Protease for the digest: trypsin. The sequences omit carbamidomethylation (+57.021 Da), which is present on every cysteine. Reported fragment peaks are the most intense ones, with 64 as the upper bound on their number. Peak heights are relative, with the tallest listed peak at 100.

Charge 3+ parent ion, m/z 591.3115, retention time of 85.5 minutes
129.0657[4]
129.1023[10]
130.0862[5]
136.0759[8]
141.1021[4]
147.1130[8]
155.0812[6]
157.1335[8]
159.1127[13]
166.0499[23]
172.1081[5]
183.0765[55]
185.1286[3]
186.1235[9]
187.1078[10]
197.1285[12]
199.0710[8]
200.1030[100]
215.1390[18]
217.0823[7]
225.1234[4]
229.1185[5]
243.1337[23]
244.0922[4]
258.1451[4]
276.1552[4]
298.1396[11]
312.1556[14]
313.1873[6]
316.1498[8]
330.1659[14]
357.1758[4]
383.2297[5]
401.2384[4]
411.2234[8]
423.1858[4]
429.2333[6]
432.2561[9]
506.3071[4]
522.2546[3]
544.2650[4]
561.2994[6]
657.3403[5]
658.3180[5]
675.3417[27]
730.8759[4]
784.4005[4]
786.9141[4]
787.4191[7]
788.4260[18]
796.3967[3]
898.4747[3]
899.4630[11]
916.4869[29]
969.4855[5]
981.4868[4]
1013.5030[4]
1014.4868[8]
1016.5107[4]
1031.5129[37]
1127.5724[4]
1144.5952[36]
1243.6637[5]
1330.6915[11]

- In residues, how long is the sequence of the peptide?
  The peptide has 15 residues.

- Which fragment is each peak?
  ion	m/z
y1	147.1130
y2	276.1552
y3	432.2561
y4	561.2994
y5	675.3417
y6	788.4260
y7	916.4869
y8	1031.5129
y9	1144.5952
y10	1243.6637
y11	1330.6915
y13²⁺	786.9141
b2	200.1030
b3	313.1873
y1-H2O	129.1023
y1-NH3	130.0862
y2-H2O	258.1451
y5-NH3	658.3180
y7-H2O	898.4747
y7-NH3	899.4630
y8-H2O	1013.5030
y8-NH3	1014.4868
y9-NH3	1127.5724
b2-NH3	183.0765
a2	172.1081
int SV-CO	159.1127
int SV	187.1078
int ES-H2O	199.0710
int IE-CO	215.1390
int ES	217.0823
int IE-H2O	225.1234
int LD	229.1185
int IE	243.1337
int DQ	244.0922
int ESV-H2O	298.1396
int IES-H2O	312.1556
int ESV	316.1498
int IES	330.1659
int LDQ	357.1758
int IESV	429.2333
y13²⁺ iso1	787.4191

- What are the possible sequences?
  AQIESVLDQLNEREK (secure, 99%)

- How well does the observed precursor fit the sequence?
  The expected m/z is 591.3110, making the error +0.8 ppm.

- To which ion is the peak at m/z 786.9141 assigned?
  Ion y13²⁺ is the peak at m/z 786.9141: the last 13 residues (IESVLDQLNEREK), charge 2+.

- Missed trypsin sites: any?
  Yes, 1: after R13.